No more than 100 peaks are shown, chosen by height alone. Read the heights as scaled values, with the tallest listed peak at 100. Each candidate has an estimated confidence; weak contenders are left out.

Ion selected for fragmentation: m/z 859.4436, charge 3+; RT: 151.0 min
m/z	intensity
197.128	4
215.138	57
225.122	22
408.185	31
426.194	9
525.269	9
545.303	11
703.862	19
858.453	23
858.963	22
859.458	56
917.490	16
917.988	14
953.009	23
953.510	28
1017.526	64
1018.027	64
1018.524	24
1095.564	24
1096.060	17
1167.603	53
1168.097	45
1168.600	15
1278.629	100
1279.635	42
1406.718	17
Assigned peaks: 545.30 -> y5; 1278.63 -> y12; 1406.72 -> y13 +K; 703.86 -> y13++; 917.49 -> y17++; 953.01 -> y18++ +A; 1017.53 -> y19++ +E; 1095.56 -> y21++ +GV; 1167.60 -> y23++ +GS; 225.12 -> b2-H2O; 426.19 -> b5-H2O; 525.27 -> b6-H2O; 215.14 -> a2; 917.99 -> y17++ M+1; 953.51 -> y18++ M+1; 1018.03 -> y19++ M+1; 1018.52 -> y19++ M+2; 1096.06 -> y21++ M+1; 1168.10 -> y23++ M+1; 1168.60 -> y23++ M+2; 1279.64 -> y12 M+1
Likeliest peptide: ELGSGVEASIQVKPSYGLTDGEIAR
Assignment confidence: high, 90%
Modified residues: none; Molecular formula: C111H182N30O40; Monoisotopic mass: 2575.3130 Da; Precursor error: -1.5 ppm; Explained intensity: 83%; Protein: Chaperone protein HscA homolog (hscA, Q88PK4); Position in protein: 488-512; Measured neutral mass: 2575.309 Da

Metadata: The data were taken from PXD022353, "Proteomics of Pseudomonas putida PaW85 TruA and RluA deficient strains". Source species: Pseudomonas putida KT2440. Sample conditions: strain: PaW85 (KT2440 isogenic); material: whole cells; genotype: truA deletion; medium: M9 glucose + casamino acids; time: mid-log phase. The peptides result from digestion with trypsin. Which instrument? LTQ Orbitrap XL.